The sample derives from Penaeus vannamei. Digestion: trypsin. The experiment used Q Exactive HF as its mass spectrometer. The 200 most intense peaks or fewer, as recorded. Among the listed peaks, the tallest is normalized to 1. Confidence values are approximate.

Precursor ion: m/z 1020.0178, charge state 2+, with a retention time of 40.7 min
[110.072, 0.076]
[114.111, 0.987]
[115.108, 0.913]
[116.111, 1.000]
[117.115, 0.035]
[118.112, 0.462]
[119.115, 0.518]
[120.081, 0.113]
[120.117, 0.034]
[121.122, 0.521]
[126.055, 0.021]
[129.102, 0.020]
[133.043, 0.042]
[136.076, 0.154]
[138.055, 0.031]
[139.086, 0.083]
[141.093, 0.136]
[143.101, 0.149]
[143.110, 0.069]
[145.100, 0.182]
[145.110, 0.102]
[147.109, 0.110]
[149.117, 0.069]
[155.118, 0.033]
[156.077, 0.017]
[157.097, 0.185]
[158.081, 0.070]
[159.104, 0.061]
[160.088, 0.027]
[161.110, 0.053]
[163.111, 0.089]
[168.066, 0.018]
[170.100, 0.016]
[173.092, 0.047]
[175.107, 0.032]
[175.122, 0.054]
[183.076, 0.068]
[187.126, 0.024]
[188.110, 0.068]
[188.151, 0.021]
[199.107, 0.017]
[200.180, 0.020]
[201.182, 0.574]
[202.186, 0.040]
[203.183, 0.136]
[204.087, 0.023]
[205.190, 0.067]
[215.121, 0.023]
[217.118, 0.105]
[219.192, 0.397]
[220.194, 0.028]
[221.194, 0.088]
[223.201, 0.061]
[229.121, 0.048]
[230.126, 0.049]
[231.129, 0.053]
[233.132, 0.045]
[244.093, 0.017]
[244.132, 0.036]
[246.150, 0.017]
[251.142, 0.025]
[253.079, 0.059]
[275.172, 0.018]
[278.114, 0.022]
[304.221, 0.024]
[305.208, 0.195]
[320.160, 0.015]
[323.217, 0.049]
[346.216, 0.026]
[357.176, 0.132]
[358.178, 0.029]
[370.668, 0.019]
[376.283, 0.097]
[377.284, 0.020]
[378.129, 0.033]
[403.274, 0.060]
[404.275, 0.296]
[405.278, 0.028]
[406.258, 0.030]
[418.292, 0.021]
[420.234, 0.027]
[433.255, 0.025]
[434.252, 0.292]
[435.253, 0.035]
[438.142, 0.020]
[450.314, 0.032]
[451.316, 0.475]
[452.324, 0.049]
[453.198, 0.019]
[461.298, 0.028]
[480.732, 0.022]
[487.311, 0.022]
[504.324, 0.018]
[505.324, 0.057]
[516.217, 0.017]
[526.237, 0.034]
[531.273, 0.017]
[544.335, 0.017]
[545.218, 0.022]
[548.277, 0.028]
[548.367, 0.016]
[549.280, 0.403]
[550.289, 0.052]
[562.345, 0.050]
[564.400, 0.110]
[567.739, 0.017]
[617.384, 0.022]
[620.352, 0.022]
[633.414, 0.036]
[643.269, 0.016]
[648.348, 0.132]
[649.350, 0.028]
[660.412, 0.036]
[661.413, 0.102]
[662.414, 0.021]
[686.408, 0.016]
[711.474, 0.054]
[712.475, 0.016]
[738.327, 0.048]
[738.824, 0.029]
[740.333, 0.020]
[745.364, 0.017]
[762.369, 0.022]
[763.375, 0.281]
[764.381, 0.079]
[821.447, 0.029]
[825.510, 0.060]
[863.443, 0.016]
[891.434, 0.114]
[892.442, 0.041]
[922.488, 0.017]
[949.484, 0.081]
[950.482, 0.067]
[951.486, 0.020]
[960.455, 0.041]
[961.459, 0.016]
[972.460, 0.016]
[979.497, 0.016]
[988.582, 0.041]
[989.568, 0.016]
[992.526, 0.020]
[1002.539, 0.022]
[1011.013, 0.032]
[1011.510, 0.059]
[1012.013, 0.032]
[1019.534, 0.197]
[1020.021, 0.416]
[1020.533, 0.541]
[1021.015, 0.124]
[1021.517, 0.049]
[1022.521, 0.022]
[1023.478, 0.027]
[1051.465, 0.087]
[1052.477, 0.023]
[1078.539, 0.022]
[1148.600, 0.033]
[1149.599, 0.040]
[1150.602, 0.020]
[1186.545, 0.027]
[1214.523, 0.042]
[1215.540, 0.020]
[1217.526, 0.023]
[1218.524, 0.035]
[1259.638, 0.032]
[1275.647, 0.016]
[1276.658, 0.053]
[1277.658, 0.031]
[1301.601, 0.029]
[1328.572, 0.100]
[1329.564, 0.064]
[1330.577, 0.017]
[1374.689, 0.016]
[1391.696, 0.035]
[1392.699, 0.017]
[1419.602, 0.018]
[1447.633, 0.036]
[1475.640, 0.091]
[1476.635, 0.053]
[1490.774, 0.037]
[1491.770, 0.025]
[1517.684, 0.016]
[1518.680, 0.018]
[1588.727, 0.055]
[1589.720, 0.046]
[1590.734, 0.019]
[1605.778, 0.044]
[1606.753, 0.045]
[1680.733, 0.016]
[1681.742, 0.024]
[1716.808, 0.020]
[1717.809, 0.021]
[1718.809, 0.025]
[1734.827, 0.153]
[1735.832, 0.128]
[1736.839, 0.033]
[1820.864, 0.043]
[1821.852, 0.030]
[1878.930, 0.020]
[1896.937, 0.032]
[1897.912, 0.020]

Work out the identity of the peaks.
451.316 = y1, 564.400 = y2, 711.474 = y3, 825.510 = y4, 988.582 = y5, 1148.600 = y6, 1276.658 = y7, 1391.696 = y8, 1490.774 = y9, 1605.778 = y10, 434.252 = b1, 549.280 = b2, 648.348 = b3, 763.375 = b4, 891.434 = b5, 1051.465 = b6, 1214.523 = b7, 1328.572 = b8, 1475.640 = b9, 1588.727 = b10, 1259.638 = y7-NH3, 531.273 = b2-H2O, 745.364 = b4-H2O, 406.258 = a1, 620.352 = a3, 863.443 = a5, 1447.633 = a9, 1011.013 = precursor-H2O++, 1011.510 = precursor-NH3++, 1020.021 = precursor++, 438.142 = int. C(cam)YN, 133.043 = imm(C(cam)), 136.076 = imm(Y), 114.111 = reporter ion, 115.108 = reporter ion, 116.111 = reporter ion, 117.115 = reporter ion, 118.112 = reporter ion, 119.115 = reporter ion, 120.117 = reporter ion, 121.122 = reporter ion, 435.253 = b1 isotope, 649.350 = b3 isotope, 712.475 = y3 isotope, 764.381 = b4 isotope, 892.442 = b5 isotope, 1012.013 = precursor-NH3++ isotope, 1052.477 = b6 isotope, 1149.599 = y6 isotope, 1150.602 = y6 2nd isotope, 1277.658 = y7 isotope, 1329.564 = b8 isotope, 1330.577 = b8 2nd isotope, 1392.699 = y8 isotope, 1476.635 = b9 isotope, 1491.770 = y9 isotope, 1589.720 = b10 isotope, 1590.734 = b10 2nd isotope

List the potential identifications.
(itraq8)-EDVDQC(cam)YNFLK(itraq8)
Match confidence: firm

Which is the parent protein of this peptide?
Vigilin (C7M84_016642, A0A3R7PAP7), residues 571 to 581.